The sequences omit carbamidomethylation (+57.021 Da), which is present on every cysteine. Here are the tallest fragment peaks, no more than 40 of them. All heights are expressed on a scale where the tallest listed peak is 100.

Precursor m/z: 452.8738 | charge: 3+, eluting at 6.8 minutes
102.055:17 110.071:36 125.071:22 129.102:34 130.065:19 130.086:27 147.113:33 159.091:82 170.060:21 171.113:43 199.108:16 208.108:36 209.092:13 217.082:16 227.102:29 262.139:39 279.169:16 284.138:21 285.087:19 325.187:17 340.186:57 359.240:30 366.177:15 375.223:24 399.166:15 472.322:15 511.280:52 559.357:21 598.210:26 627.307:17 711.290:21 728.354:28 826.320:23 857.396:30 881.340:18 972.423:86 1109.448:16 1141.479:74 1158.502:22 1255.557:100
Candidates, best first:
* TPWDETDHIDK [99%]
Formula: C59H85N15O22 | Backbone bonds with an ion: 9 of 10 | Precursor neutral mass: 1355.600 Da
Matched peaks:
* 102.055 = Imm-E
* 110.071 = Imm-H
* 129.102 = y1-H2O
* 130.086 = y1-NH3
* 147.113 = y1
* 159.091 = Imm-W
* 171.113 = a2
* 199.108 = b2
* 217.082 = int(TD)
* 262.139 = y2
* 284.138 = int(PW)
* 366.177 = int(DHI)
* 375.223 = y3
* 399.166 = int(PWD)
* 627.307 = y5
* 728.354 = y6
* 857.396 = y7
* 972.423 = y8
* 1141.479 = y9-NH3
* 1158.502 = y9
* 1255.557 = y10

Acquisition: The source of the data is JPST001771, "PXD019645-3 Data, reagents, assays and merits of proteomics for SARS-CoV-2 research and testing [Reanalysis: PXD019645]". Experimental condition: material: cells. Proteins were digested with trypsin. Mass spectrometer used: Orbitrap Fusion Lumos.